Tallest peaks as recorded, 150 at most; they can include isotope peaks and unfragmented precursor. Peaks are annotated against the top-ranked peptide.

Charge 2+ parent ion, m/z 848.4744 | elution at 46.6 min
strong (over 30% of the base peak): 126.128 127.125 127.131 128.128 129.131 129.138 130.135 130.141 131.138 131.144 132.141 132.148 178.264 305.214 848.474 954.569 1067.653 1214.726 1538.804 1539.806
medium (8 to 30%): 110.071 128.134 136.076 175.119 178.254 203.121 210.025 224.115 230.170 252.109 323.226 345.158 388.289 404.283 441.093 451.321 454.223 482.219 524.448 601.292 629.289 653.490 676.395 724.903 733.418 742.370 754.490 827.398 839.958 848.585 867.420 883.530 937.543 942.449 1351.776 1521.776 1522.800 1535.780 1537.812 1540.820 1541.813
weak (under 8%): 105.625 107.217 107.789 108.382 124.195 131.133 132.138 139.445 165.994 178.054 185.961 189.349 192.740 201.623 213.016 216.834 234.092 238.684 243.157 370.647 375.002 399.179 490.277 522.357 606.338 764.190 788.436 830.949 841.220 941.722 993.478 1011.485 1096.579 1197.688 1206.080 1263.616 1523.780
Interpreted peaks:
110.07	Imm-H
126.13	tag reporter
127.13	tag reporter
127.13	tag reporter
128.13	tag reporter
128.13	tag reporter
129.13	tag reporter
129.14	tag reporter
130.14	tag reporter
130.14	tag reporter
131.13	tag reporter
131.14	tag reporter
131.14	tag reporter
132.14	tag reporter
132.14	tag reporter
132.15	tag reporter
175.12	y_1
203.12	a_2
305.21	intact tag
345.16	b_3
399.18	internal NHF
454.22	a_4
482.22	b_4
601.29	a_5
629.29	b_5
676.40	y_8^2
724.90	y_9-NH3^2
733.42	y_9^2
742.37	b_6
754.49	y_3
839.96	precursor-NH3^2
848.47	precursor^2
883.53	y_4
937.54	y_5-NH3
942.45	b_8
954.57	y_5
1067.65	y_6
1197.69	y_7-NH3
1214.73	y_7
1351.78	y_8
Putative peptide: MVNHFIAEFK[TMTpro]R
Chance of being right: 0.99
PTMs: a TMTpro tag on K10 | Formula: C72[13C]7H123N19[15N]2O18S | Precursor mass error: +5.4 ppm | Matched intensity: 66% | Backbone bonds with an ion: 8 of 10 | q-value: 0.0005 | Protein match: Heat shock cognate 71 kDa protein (Hspa8, P63017) | Organism: Mus musculus | Order not fixed by the main ion series: M1-V2, F9-K10

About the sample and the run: The biological material was derived from Mus musculus. The sample: material: heart. Proteins were proteolysed with trypsin. The instrument in this experiment was Orbitrap Fusion Lumos; ions were fragmented by HCD.